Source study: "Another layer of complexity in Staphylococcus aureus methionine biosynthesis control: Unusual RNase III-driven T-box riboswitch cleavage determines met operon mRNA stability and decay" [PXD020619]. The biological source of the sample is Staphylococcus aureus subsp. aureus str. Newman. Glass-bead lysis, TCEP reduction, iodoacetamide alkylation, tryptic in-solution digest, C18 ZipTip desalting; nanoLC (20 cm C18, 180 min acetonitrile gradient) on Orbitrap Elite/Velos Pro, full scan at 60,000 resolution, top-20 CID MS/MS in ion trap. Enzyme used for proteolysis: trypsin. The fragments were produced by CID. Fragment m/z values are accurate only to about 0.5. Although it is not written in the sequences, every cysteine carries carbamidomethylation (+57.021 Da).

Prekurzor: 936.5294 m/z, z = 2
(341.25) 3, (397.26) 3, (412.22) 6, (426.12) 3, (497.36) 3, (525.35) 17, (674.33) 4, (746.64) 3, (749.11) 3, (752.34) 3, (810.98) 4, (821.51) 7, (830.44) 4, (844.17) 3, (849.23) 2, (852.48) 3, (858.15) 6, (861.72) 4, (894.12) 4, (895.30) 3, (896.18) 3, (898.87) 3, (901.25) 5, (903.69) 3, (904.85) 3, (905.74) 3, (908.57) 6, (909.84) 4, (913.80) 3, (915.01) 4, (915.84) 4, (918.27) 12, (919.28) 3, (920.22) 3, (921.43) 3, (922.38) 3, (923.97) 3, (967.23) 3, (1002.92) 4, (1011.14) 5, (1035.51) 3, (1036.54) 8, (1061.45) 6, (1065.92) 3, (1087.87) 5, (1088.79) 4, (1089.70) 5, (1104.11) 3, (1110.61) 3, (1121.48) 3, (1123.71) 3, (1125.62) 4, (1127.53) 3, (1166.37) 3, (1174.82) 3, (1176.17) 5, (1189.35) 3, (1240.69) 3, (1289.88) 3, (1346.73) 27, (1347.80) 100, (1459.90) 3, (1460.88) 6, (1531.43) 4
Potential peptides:
* IVQALPTIQYIIEQ[Deamidated]GGK: probable
Calculated mass: 1871.0404 Da
Error: +2.0 ppm
Protein: Phosphoglycerate kinase (pgk, A6QF82)
Residues: 37-53
Species: Staphylococcus aureus
Precursor neutral mass: 1871.044 Da
Order taken from the database: I1-V2, P6-I8, Y10-I11, I12-K17
Assignments: y12 (1347.80); b5 (525.35); y9 (1036.54); b4 (412.22); y13 (1460.88); y8 (908.57); y15^2+ (830.44); b3 (341.25); a5 (497.36); b10-NH3 (1110.61); b11 (1240.69)